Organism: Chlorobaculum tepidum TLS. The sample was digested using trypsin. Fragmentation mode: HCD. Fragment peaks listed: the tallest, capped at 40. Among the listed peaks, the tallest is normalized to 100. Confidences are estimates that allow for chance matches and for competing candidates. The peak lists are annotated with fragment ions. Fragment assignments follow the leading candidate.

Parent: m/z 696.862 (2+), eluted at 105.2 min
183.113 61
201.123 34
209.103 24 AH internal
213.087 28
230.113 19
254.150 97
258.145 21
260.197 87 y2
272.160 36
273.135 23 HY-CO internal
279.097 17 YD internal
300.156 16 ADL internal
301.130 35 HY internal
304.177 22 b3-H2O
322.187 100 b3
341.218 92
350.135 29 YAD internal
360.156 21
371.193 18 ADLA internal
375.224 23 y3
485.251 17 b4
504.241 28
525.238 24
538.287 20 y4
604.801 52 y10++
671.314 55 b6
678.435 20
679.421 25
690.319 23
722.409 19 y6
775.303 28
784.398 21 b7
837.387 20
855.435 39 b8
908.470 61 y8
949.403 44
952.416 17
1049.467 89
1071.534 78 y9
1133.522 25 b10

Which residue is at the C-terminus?
Lysine [K].

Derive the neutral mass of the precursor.
1391.709 Da, found by subtracting 1.00728 from the m/z and multiplying the difference by 2.

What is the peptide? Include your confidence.
LAHYADLAYDIK - 0.99